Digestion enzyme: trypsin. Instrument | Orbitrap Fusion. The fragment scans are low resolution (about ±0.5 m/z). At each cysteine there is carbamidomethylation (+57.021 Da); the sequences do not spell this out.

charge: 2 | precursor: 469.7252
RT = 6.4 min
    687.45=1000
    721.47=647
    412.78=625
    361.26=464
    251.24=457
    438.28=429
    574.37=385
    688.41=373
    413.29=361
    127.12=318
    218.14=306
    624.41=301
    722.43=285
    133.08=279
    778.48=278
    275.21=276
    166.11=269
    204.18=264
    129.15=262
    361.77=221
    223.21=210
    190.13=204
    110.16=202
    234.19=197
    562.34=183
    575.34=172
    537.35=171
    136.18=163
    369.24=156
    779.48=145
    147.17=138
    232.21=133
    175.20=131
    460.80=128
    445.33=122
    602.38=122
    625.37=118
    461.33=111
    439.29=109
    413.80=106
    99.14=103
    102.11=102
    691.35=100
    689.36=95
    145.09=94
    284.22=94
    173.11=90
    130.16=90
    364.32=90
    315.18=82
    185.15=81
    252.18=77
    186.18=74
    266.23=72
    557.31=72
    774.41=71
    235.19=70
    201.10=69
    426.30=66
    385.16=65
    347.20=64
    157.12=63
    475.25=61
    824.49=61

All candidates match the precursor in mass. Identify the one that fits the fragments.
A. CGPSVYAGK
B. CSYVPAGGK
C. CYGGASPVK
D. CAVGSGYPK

A, that is, CGPSVYAGK. Ion types: b and y; matched: 11 for A, 5 for B, 4 for C and 4 for D.

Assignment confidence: 99%
Peak identities: 147.17 [y(1) +K]; 204.18 [y(2) +G]; 275.21 [y(3) +A]; 438.28 [y(4) +Y]; 537.35 [y(5) +V]; 624.41 [y(6) +S]; 721.47 [y(7) +P]; 361.26 [y(7)^2]; 778.48 [y(8) +G]; 218.14 [b(2) +CG]; 315.18 [b(3) +P]; 129.15 [y(1)-H2O]; 201.10 [b(2)-NH3]; 385.16 [b(4)-NH3]; 774.41 [b(8)-H2O]; 133.08 [a(1)]; 190.13 [a(2)]; 460.80 [precursor-H2O^2]; 136.18 [imm Y]; 439.29 [y(4)+i]; 625.37 [y(6)+i]; 722.43 [y(7)+i]; 779.48 [y(8)+i]